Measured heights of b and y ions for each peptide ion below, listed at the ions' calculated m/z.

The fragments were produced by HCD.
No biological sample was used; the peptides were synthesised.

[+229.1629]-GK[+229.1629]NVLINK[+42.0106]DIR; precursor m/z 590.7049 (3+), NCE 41
175.119 260 y1
287.192 30 b1
288.203 999 y2
322.728 30 b2++
379.750 160 b3++
403.230 20 y3
429.284 320 b4++
485.826 350 b5++
542.368 120 b6++
573.336 20 y4
599.390 110 b7++
684.442 20 b8++
687.378 50 y5
741.956 160 b9++
742.462 100 y10++
758.492 40 b3
798.498 20 b10++
800.462 70 y6
857.561 40 b4
913.547 60 y7
970.645 40 b5
1012.615 20 y8
1126.658 20 y9
1197.772 10 b7

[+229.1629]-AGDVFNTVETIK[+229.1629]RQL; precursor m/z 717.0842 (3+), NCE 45
120.081 370 immonium F
301.207 120 b1
358.229 50 b2
387.263 10 y4++
416.262 50 y3
473.256 999 b3
494.329 40 y6++
572.324 490 b4
608.385 10 y8++
719.393 240 b5
773.519 40 y4
833.435 160 b6
838.998 20 y12++
867.496 20 b12++
886.604 20 y5
934.483 60 b7
987.651 50 y6
1033.552 20 b8
1116.694 60 y7
1162.594 20 b9
1215.762 30 y8
1316.810 30 y9
1430.853 30 y10
1577.921 20 y11

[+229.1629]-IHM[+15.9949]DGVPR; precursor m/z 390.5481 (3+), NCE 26
136.589 20 y2++
175.119 130 y1
240.660 889 b2++
272.172 529 y2
314.178 260 b3++
343.254 619 b1
345.666 160 y6++
371.240 100 y3
371.691 230 b4++
400.202 220 b5++
414.195 70 y7++
428.262 919 y4
449.736 20 b6++
480.313 999 b2
543.289 849 y5
690.324 140 y6
799.397 20 b5

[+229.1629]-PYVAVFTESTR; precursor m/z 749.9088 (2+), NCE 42
175.119 949 y1
276.167 190 y2
327.223 70 b1
363.199 689 y3
490.286 749 b2
492.241 100 y4
505.269 60 y9++
589.355 639 b3
593.289 90 y5
660.392 999 b4
740.357 100 y6
759.460 490 b5
839.426 70 y7
906.529 100 b6
910.463 150 y8
1007.576 20 b7
1009.531 80 y9
1172.595 60 y10

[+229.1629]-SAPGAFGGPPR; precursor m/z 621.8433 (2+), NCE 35
175.119 170 y1
272.172 50 y2
317.202 809 b1
369.224 160 y3
388.239 909 b2
426.246 90 y4
428.227 60 y9++
483.267 130 y5
485.292 30 b3
542.314 150 b4
613.351 639 b5
630.336 80 y6
701.373 40 y7
758.394 130 y8
760.419 160 b6
817.441 210 b7
855.447 999 y9
874.462 759 b8
926.484 270 y10

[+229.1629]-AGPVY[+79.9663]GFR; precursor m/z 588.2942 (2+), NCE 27
175.119 999 y1
301.207 929 b1
322.187 100 y2
358.229 490 b2
379.209 140 y3
554.350 370 b4
622.238 90 y4
797.380 150 b5
818.360 240 y6
854.401 280 b6
875.381 460 y7
1001.469 380 b7

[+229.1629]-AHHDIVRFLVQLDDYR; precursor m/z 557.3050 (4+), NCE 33
175.119 180 y1
219.637 20 b2++
288.166 90 b3++
301.207 250 b1
338.182 999 y2
345.680 300 b4++
353.540 60 b7+++
402.222 40 b5++
402.563 60 b8+++
438.266 539 b2
440.258 100 b9+++
451.756 20 b6++
453.209 110 y3
473.280 30 b10+++
515.967 60 b11+++
529.806 90 b7++
568.236 130 y4
596.985 60 y14+++
603.341 100 b8++
659.883 320 b9++
681.320 140 y5
690.352 40 b4
709.417 250 b10++
712.388 50 y11++
768.930 120 y12++
773.446 180 b11++
809.379 100 y6
826.444 220 y13++
887.502 20 b13++
894.973 20 y14++
908.447 30 y7
1021.531 20 y8
1168.600 20 y9

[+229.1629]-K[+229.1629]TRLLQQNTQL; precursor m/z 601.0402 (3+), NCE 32
132.102 240 y1
260.160 147 y2
294.218 40 b1++
361.208 53 y3
422.792 80 b3++
479.334 67 b4++
535.876 160 b5++
587.428 13 b1
599.905 413 b6++
663.935 520 b7++
720.956 999 b8++
771.480 480 b9++
835.509 213 b10++
1198.804 13 b6

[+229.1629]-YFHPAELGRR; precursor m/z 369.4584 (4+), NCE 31
175.119 220 y1
251.166 140 y4++
266.824 230 y7+++
315.688 90 y5++
339.184 50 b3++
351.206 460 y6++
388.242 30 y3
393.234 579 b1
399.733 999 y7++
423.229 20 b5++
468.262 30 y8++
487.750 10 b6++
501.326 40 y4
540.302 719 b2
541.796 20 y9++
630.368 40 y5
677.361 100 b3
701.405 60 y6
798.458 10 y7

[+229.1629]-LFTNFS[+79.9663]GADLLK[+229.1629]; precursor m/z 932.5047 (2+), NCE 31
343.254 629 b1
376.276 999 y1
489.360 280 y2
490.323 370 b2
591.370 180 b3
602.444 639 y3
705.413 210 b4
717.471 190 y4
788.508 80 y5
845.529 350 y6
852.482 100 b5

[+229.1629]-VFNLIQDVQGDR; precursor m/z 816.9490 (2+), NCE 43
175.119 899 y1
290.146 60 y2
329.239 749 b1
347.167 150 y3
475.226 130 y4
476.307 340 b2
574.294 999 y5
590.350 739 b3
689.321 90 y6
703.434 480 b4
816.518 190 b5
817.380 40 y7
930.464 80 y8
944.577 40 b6
1043.548 50 y9
1059.604 130 b7
1157.591 60 y10
1304.659 100 y11

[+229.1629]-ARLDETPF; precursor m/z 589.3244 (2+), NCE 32
263.139 999 y2
301.207 20 b1
343.213 759 b4++
364.187 50 y3
407.735 370 b5++
457.308 20 b2
458.258 400 b6++
506.785 120 b7++
570.393 10 b3
685.419 130 b4
814.462 220 b5
915.510 350 b6